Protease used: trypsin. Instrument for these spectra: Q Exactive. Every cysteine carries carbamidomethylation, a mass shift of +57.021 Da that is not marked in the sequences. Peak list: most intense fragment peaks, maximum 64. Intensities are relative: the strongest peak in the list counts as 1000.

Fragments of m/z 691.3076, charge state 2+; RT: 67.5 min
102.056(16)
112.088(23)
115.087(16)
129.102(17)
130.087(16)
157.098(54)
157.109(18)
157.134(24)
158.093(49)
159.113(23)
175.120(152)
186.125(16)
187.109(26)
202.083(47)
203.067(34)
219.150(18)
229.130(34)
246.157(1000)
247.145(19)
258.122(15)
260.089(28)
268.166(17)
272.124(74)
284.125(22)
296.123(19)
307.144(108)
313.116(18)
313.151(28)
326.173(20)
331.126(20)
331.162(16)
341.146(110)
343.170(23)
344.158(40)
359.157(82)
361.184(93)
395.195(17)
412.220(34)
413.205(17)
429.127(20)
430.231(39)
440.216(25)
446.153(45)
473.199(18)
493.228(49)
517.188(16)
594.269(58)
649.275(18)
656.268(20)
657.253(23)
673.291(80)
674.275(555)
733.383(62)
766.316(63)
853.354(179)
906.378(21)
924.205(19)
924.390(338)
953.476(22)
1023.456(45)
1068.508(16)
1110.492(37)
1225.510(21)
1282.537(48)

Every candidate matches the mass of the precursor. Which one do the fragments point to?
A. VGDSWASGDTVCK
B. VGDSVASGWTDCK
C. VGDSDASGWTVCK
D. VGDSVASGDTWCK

D, i.e. VGDSVASGDTWCK. Number of matched b and y ions: 8 for A, 11 for B, 8 for C and 13 for D.

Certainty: 99%
Peaks accounted for: a(2) at 129.102, y(1)-NH3 at 130.087, b(2) at 157.098, internal GDS at 260.089, b(3) at 272.124, y(2) at 307.144, internal ASGD at 331.126, a(4) at 331.162, b(4)-H2O at 341.146, b(4) at 359.157, b(5)-H2O at 440.216, y(3) at 493.228, y(4) at 594.269, y(6) at 766.316, y(7) at 853.354, y(8)-H2O at 906.378, y(8) at 924.390, y(9) at 1023.456, y(10) at 1110.492, y(11) at 1225.510, y(12) at 1282.537